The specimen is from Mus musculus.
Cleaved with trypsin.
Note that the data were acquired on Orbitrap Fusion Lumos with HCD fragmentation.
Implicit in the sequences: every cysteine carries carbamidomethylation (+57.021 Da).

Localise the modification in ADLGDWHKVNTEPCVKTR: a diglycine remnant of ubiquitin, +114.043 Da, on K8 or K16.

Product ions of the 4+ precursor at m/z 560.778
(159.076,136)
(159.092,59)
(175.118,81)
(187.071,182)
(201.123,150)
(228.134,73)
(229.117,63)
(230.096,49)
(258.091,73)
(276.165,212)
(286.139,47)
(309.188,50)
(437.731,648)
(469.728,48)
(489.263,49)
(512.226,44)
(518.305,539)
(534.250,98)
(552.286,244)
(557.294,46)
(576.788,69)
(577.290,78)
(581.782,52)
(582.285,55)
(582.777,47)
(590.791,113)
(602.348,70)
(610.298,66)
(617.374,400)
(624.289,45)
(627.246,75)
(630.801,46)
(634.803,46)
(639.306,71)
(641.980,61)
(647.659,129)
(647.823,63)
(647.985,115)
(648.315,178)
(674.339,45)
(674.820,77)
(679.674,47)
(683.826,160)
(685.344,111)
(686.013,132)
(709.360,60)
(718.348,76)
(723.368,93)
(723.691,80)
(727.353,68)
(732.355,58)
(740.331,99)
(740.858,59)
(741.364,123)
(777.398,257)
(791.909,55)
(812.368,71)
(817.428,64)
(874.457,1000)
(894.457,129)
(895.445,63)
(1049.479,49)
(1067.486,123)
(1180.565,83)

The site is K16, that is, ADLGDWHKVNTEPCVK[+114.0429]TR. Evidence: y6^2 at 437.731, y3 at 518.305 and y6 at 874.457. Fits K16. Does not fit K8.

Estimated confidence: confident
What each peak is: 159.076 = a2, 159.092 = Imm-W, 175.118 = y1, 187.071 = b2, 201.123 = internal-DL-CO, 229.117 = internal-DL, 230.096 = internal-PC-CO, 258.091 = internal-PC, 276.165 = y2, 286.139 = internal-DLG, 309.188 = y4^2, 437.731 = y6^2, 518.305 = y3, 610.298 = b11-H2O^2, 617.374 = y4, 647.659 = y15^3, 674.820 = b12-H2O^2, 683.826 = b12^2, 685.344 = y16^3, 723.368 = y11^2, 723.691 = y17^3, 732.355 = b13^2, 777.398 = y5, 791.909 = y12^2, 812.368 = b14^2, 874.457 = y6